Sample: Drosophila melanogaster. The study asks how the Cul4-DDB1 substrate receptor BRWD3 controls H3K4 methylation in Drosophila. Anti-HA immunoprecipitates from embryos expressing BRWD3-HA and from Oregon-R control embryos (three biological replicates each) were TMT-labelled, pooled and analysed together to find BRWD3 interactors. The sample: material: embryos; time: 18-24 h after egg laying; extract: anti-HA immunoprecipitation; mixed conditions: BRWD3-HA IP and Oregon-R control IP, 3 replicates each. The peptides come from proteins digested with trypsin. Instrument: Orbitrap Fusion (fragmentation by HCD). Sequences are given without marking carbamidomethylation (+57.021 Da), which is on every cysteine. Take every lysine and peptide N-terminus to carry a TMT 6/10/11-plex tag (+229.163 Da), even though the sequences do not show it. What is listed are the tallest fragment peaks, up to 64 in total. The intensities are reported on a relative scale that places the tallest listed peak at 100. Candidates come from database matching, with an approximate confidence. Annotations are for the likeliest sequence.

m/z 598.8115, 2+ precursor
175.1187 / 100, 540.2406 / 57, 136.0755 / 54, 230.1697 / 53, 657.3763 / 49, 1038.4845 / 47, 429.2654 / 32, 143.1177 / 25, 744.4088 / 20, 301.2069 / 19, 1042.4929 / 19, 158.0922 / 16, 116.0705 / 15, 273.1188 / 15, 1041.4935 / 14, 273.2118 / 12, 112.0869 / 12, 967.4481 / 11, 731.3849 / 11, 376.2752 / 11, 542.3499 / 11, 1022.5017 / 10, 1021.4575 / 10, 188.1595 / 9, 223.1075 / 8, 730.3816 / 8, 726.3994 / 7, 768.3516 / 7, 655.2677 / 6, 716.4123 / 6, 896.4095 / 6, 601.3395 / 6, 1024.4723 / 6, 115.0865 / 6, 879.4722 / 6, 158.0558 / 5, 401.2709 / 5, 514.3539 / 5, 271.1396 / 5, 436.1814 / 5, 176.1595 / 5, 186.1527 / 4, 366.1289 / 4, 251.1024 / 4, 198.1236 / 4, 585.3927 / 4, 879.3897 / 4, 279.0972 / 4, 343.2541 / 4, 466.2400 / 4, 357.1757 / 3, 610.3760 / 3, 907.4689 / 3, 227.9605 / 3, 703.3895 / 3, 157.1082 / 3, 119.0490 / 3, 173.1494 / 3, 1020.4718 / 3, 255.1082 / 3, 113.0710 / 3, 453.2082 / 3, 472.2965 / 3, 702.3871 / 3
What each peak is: imm. R-NH3 = 112.09 | imm. Y = 136.08 | y1-H2O = 157.11 | y1-NH3 = 158.09 | y1 = 175.12 | int. SY-CO = 223.11 | tag ion = 230.17 | int. SY = 251.10 | y2-NH3 = 273.12 | a1 = 273.21 | int. YD = 279.10 | b1 = 301.21 | int. QLD = 357.18 | int. DSY = 366.13 | a2 = 401.27 | b2 = 429.27 | y3-NH3 = 436.18 | y3 = 453.21 | a3 = 514.35 | y4 = 540.24 | b3 = 542.35 | y5 = 655.27 | b4 = 657.38 | a5 = 716.41 | b5-H2O = 726.40 | b5 = 744.41 | y6 = 768.35 | y7-NH3 = 879.39 | a6 = 879.47 | y7 = 896.41 | b6 = 907.47 | b7 = 1022.50
Sequence: AQLDSYDR - very strong
Modified residues: only the fixed ones
Elemental formula: C48[13C]4H82N13[15N]O18
Calculated mass: 1195.6036 Da
Observed mass: 1195.608 Da